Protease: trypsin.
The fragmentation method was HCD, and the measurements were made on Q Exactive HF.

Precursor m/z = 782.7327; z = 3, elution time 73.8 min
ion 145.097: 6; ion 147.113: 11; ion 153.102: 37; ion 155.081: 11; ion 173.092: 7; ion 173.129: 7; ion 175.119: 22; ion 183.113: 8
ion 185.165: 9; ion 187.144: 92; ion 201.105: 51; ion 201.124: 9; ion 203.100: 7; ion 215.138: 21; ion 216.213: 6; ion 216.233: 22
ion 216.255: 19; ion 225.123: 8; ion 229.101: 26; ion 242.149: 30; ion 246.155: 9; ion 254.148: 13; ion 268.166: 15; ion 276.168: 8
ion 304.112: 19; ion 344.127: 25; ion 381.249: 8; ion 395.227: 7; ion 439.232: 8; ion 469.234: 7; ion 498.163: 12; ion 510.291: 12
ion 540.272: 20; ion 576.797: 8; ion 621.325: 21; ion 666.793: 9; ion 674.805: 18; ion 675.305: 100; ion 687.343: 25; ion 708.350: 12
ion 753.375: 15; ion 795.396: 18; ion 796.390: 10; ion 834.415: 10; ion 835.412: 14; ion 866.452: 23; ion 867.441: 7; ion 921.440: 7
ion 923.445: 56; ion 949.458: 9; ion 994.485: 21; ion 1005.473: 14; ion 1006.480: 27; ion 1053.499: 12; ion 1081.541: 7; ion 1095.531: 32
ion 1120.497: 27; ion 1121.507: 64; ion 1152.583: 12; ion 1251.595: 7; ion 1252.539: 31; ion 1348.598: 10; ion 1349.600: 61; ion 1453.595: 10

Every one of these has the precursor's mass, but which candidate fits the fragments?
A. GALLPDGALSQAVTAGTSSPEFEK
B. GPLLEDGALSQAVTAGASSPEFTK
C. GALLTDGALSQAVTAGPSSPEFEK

Final answer: B, GPLLEDGALSQAVTAGASSPEFTK.

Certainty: 99%
Interpreted peaks:
y1 147.113
b2 155.081
GAL internal 242.149
b3 268.166
b4 381.249
y3 395.227
b5 510.291
y5 621.325
y6 708.350
b8 753.375
y7 795.396
b9 866.452
y9 923.445
y10 994.485
b11 1081.541
y11 1095.531
b12 1152.583
Looks chimeric with: TIPMDGNFFTYTR [z=2] - y1 175.119, b2 215.138, y2 276.168, y3 439.232, y5 687.343, y6 834.415, y8 1005.473, y9 1120.497, y11 1348.598